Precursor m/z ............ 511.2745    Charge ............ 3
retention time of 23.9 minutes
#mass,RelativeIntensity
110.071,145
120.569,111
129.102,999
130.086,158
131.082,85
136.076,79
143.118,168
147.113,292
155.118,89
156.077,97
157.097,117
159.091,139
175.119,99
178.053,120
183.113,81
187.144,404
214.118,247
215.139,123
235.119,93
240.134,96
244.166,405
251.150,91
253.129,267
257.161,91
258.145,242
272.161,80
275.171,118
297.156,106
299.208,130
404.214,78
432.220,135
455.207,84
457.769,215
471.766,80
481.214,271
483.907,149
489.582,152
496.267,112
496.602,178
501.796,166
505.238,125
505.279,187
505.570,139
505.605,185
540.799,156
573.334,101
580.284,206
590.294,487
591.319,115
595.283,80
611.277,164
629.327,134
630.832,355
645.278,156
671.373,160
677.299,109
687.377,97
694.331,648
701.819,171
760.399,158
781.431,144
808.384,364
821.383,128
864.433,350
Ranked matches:
  (cam)-TIKKDEGIWEQK, probability 50%
  TIK(cam)KDEGIWEQK, probability 5%
  TIKK(cam)DEGIWEQK, probability 5%
Neutral mass: 1530.802 Da
Fragment matches under the best match:
147.113: y1+
275.171: y2+
404.214: y3+
590.294: y4+
760.399: y6+
630.832: y10++
687.377: y11++
272.161: b2+
471.766: b8++
629.327: b10++
129.102: y1-H2O+
130.086: y1-NH3+
257.161: y2-H2O+
258.145: y2-NH3+
131.082: a1+
244.166: a2+
505.605: parent-NH3+++
159.091: W immonium

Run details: Sample source (organism): Caenorhabditis elegans. Recorded for this sample: treatment: BS3 cross-linking; dose: 0.5 mM BS3; extract: in-gel trypsin digest of cross-linked bands. The peptides result from digestion with trypsin. Mass spectrometer used: Orbitrap Ascend.